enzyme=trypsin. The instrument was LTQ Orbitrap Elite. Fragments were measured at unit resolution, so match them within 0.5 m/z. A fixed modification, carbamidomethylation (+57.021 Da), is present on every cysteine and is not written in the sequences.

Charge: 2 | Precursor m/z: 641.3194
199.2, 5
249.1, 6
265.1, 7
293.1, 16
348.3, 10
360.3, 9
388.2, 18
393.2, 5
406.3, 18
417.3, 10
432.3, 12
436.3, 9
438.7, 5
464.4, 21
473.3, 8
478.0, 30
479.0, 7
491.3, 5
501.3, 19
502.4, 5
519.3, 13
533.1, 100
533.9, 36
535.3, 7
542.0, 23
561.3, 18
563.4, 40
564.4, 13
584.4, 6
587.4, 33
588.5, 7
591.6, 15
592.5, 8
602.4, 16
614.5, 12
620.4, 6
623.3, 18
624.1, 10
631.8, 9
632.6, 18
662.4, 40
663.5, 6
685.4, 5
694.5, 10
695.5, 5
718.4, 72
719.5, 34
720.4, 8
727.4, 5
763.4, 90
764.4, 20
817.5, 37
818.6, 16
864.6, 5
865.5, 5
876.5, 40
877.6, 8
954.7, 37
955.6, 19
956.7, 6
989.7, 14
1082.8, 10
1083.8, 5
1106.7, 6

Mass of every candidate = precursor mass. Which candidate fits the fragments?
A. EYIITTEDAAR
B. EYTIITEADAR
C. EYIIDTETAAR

EYIITTEDAAR (A). Matched b and y ions stand at 11 for A, 7 for B and 8 for C.

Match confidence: almost certain
Identified fragments: y7 763.4, y8 876.5, y6 662.4, y7 isotope 764.4, b4-H2O 501.3, p-H2O++ 632.6, y5 561.3, b3-H2O 388.2, b3 406.3, b2 293.1, b5-H2O 602.4, y9 989.7, b4 519.3, y4 432.3, y8 isotope 877.6, a2 265.1, y6 isotope 663.5, b5 620.4, y8++ 438.7, a4 491.3